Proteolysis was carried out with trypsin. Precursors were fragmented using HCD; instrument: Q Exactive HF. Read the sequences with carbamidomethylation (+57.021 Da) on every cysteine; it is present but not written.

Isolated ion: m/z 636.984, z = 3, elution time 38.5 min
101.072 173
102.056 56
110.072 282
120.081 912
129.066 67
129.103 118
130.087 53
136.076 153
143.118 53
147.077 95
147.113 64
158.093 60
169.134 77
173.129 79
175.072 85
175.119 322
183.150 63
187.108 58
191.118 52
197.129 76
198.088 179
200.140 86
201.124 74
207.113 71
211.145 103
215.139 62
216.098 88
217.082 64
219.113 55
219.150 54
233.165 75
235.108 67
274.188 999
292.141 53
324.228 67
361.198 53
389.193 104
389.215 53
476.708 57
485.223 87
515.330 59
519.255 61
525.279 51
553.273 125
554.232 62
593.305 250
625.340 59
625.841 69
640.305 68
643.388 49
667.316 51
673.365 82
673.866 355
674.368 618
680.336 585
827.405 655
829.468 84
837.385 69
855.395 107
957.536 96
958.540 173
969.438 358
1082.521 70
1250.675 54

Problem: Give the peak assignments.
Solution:
* 274.19 = y2
* 120.08 = Imm-F
* 827.41 = y7
* 680.34 = y6
* 969.44 = b9
* 175.12 = y1
* 110.07 = Imm-H
* 593.31 = y5
* 198.09 = int(SQ-H2O)
* 101.07 = Imm-Q
* 553.27 = b5
* 855.40 = b8
* 147.08 = a2
* 216.10 = int(SQ)
* 485.22 = b9(2+)
* 175.07 = b2
* 207.11 = int(FS-CO)
* 1082.52 = b10
* 837.39 = b8-H2O
* 640.31 = b6
* 235.11 = int(FS)
* 519.26 = y4-NH3
* 158.09 = y1-NH3
* 476.71 = b9-NH3(2+)
* 389.22 = y3
* 525.28 = a5

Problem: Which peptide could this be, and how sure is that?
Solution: {"SSQLHSSQNIFSGFDVR": "high, 99%"}

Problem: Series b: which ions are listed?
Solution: b2, b5, b6, b8, b9 and b10.

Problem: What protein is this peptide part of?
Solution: Triticin (B2CGM5, Triticum aestivum), residues 211 to 227 (other genes whose proteins hold it: 8).